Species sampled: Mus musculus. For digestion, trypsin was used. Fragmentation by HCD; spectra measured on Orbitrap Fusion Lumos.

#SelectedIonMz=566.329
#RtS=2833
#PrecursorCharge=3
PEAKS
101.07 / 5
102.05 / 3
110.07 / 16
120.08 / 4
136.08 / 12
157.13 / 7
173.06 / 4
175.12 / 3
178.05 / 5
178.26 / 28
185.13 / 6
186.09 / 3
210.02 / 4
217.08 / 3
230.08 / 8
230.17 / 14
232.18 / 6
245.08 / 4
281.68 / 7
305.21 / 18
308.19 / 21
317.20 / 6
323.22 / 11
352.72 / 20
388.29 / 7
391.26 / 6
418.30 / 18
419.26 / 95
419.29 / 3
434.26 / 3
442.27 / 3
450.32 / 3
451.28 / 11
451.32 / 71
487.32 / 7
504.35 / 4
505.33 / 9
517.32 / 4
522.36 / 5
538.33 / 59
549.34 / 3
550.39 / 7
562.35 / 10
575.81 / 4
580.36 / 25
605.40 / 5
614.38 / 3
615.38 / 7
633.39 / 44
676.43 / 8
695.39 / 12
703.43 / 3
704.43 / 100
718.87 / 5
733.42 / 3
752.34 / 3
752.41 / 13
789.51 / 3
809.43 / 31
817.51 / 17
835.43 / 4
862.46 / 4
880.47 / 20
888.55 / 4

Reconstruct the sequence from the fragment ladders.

The precursor, m/z 566.329 with charge state 3+, has neutral mass 1695.965 Da.

y series, reading in from the C-terminus, initial value water plus a proton (19.018):
y1 451.32: +432.30 = K(+304.21)
y2 580.36: +129.04 = E
y3 695.39: +115.03 = D
y4 752.41: +57.02 = G
y5 809.43: +57.02 = G
y6 880.47: +71.04 = A
End of the y ladder to MH+: 816.50 = an unassigned stretch

Reading from the N-terminal end, the b series starts at a proton (1.007):
b1 418.30: +417.29 = L/I with the terminal +304.21
b2 505.33: +87.03 = S
b3 633.39: +128.06 = Q
b4 704.43: +71.04 = A
b5 817.51: +113.08 = L/I
b6 888.55: +71.04 = A

The peptide assignment is [TMTpro]-LSQAIAGGDEK[TMTpro], for which the calculated mass is 1695.965 Da. The steps do not tell L from I, so the letters chosen there are not shown by the ladders.

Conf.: 0.99
Fragment matches:
* 704.43 = b4
* 451.32 = y1
* 633.39 = b3
* 809.43 = y5
* 580.36 = y2
* 880.47 = y6
* 418.30 = b1
* 305.21 = cleaved tag
* 817.51 = b5
* 752.41 = y4
* 695.39 = y3
* 562.35 = y2-H2O
* 505.33 = b2
* 676.43 = a4
* 230.08 = int. GGD
* 157.13 = int. AI-CO
* 281.68 = y2-H2O^2
* 615.38 = b3-H2O
* 487.32 = b2-H2O
* 185.13 = int. AI
* 605.40 = a3
* 101.07 = Imm-Q
* 245.08 = int. DE
* 862.46 = y6-H2O
* 888.55 = b6
* 173.06 = int. GD
* 217.08 = int. DE-CO
* 102.05 = Imm-E
* 186.09 = int. AGG
* 789.51 = a5